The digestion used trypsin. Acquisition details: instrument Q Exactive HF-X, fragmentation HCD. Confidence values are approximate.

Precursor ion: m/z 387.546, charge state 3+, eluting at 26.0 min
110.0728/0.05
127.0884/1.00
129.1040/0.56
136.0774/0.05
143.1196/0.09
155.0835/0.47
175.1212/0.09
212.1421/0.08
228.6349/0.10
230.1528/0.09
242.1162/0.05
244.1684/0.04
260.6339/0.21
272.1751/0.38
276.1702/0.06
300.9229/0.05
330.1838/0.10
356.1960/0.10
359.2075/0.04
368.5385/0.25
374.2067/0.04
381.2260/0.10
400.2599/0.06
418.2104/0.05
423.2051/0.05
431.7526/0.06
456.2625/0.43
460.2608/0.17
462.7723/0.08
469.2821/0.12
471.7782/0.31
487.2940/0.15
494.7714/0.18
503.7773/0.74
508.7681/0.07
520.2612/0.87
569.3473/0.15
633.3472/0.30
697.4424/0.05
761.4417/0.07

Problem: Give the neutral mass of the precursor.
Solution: 1159.616 Da, from (m/z − 1.00728) × 3.

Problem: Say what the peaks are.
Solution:
y1+ 175.12
y2+ 276.17
y3+ 423.21
y4+ 520.26
y4++ 260.63
y5+ 633.35
y6+ 761.44
y6++ 381.23
y7++ 431.75
y8++ 460.26
y9++ 503.78
y10+++ 368.54
b2+ 155.08
b3+ 242.12
y3-CH4SO+ 359.21
y4-CH4SO+ 456.26
y4-CH4SO++ 228.63
y5-CH4SO+ 569.35
y6-CH4SO+ 697.44
y9-CH4SO++ 471.78
y9-H2O++ 494.77
a2+ 127.09
int(TK-H2O) 212.14
int(TK) 230.15
int(SGTK) 374.21
int(GTKL) 400.26

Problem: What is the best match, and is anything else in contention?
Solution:
* GPSGTKLPM(ox)TR, very strong, 99%